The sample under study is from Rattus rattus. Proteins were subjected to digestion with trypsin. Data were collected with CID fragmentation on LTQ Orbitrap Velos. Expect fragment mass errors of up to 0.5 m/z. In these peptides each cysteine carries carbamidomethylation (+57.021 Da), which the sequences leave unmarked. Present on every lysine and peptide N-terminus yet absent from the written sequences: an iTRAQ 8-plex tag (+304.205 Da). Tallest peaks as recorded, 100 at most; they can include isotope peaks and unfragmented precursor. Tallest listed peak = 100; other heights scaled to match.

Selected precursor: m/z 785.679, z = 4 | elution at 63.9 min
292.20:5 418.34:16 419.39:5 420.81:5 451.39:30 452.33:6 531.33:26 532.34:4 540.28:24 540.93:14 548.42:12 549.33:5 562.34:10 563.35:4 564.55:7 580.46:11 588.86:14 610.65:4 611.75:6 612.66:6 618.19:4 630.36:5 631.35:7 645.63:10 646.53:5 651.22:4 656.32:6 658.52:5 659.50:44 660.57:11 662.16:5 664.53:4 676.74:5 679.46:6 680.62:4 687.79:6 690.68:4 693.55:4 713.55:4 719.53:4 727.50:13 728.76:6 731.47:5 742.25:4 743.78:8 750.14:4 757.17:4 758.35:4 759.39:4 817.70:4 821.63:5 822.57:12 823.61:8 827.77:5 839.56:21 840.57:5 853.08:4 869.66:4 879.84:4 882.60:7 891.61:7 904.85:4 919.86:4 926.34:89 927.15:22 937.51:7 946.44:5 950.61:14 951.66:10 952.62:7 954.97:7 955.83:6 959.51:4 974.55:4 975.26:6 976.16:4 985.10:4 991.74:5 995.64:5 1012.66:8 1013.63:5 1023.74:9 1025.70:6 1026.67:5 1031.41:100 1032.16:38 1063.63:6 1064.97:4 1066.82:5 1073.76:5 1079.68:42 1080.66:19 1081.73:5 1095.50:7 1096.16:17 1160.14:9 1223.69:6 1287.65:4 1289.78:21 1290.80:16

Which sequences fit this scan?
LLQYQEPIPCEQLVTALCDIK
ID confidence: almost certain, 99%

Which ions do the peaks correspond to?
y15++	1031.41
y13++	926.34
b3+	659.50
b6+	1079.68
y1+	451.39
b8+	1289.78
y4+	839.56
b6+ 13C	1080.66
b1+	418.34
b8+ 13C	1290.80
b5+	950.61
b7++	588.86
b4+	822.57
b3+ 13C	660.57
b5+ 13C	951.66
b8++	645.63
y6+	1023.74
b4+ 13C	823.61
y2+	564.55
y1+ 13C	452.33
y3+	679.46
y8+	1223.69
b1+ 13C	419.39
y4+ 13C	840.57